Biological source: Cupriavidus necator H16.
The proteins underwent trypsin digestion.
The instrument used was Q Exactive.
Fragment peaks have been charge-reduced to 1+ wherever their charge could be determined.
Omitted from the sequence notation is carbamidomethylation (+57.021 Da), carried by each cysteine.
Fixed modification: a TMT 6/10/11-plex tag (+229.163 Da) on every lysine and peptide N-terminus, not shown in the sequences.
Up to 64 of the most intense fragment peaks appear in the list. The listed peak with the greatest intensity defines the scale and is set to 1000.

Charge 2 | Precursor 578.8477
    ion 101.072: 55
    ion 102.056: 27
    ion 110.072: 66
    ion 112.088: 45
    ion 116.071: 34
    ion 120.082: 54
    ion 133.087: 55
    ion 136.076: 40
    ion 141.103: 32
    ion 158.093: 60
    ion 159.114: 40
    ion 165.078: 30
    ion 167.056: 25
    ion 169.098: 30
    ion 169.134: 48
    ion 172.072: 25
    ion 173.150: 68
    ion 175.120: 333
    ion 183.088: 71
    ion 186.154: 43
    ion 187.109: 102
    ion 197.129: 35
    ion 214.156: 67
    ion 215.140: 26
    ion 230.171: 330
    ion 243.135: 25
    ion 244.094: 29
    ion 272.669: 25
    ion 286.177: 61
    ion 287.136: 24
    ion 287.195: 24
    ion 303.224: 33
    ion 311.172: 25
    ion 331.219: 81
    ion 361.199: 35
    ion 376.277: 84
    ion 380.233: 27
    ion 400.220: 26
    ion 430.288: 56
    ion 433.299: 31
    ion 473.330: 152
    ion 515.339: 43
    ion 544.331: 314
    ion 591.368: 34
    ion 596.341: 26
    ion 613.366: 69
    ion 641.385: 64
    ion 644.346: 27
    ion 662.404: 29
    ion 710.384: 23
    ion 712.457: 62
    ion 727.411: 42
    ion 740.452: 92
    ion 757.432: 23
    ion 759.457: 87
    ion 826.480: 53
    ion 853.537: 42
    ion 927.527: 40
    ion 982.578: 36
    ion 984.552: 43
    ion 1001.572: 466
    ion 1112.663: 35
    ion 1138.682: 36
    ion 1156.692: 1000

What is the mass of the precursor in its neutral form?
Taking the proton mass 1.00728 off the m/z and then multiplying by 2 gives 1155.681 Da.

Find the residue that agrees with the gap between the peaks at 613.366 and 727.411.
Taking the difference yields 114.045, in agreement with asparagine (N), residue mass 114.043.

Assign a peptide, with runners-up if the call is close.
TVNPVLER 99%

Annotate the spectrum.
102.056 [immonium E] | 112.088 [immonium R-NH3] | 158.093 [y(1)-NH3] | 175.120 [y(1)] | 230.171 [intact tag] | 287.136 [y(2)-NH3] | 303.224 [a(1)] | 311.172 [int. VNP] | 331.219 [b(1)] | 400.220 [y(3)-NH3] | 430.288 [b(2)] | 544.331 [b(3)] | 596.341 [y(5)-NH3] | 613.366 [y(5)] | 641.385 [b(4)] | 710.384 [y(6)-NH3] | 712.457 [a(5)] | 727.411 [y(6)] | 740.452 [b(5)] | 826.480 [y(7)] | 853.537 [b(6)] | 982.578 [b(7)] | 1156.692 [parent]

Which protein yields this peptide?
Citrate synthase (cisY, Q0K8G2), residues 215 to 222.

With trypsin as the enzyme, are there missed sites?
Missed sites: 0.

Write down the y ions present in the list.
y1, y5, y6 and y7.